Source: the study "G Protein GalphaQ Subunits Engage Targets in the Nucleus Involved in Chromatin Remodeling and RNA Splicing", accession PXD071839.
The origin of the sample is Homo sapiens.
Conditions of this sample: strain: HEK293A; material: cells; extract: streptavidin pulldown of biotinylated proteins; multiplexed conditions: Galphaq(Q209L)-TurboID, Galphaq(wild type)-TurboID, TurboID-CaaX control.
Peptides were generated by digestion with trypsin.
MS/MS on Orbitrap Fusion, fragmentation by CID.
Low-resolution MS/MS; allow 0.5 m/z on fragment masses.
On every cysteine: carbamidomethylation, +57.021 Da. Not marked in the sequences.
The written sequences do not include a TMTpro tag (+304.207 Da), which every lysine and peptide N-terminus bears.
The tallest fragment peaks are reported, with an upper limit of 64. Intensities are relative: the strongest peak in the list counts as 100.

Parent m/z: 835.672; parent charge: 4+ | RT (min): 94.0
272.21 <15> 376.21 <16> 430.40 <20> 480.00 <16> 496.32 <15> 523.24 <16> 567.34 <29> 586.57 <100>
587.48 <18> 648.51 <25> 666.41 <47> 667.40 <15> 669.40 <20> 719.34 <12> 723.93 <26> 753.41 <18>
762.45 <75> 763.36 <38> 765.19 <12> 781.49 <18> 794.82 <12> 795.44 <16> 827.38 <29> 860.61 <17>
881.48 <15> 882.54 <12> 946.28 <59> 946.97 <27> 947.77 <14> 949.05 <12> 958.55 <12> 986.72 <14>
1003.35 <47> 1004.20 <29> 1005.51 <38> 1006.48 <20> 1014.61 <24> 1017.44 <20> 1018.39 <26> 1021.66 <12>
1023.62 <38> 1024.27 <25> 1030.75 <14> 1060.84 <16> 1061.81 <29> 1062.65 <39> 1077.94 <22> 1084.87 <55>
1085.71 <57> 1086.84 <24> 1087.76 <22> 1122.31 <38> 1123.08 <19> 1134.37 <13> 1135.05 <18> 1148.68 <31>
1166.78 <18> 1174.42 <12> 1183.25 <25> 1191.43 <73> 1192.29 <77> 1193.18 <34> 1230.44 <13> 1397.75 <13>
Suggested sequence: TLENPVNVYN(deam)PSHSDSLASQQSVASHPR
Assignment confidence: likely
Alternative assignments: TLENPVNVYNPSHSDSLASQ(deam)QSVASHPR, long shot; TLENPVNVYNPSHSDSLASQQ(deam)SVASHPR, long shot
Matched peaks, assuming the first:
y2 272.21
y4 496.32
y5 567.34
b8^2 586.57
b3 648.51
y6 666.41
y6 iso1 667.40
y20^3 723.93
y7 753.41
b4 762.45
b4 iso1 763.36
y8 881.48
y18^2 946.28
b6 958.55
y19^2 1003.35
b16-H2O^2 1021.66
b26^3 1023.62
b16^2 1030.75
y20^2 1084.87
b18^2 1122.31
y22^2 1191.43
b20^2 1230.44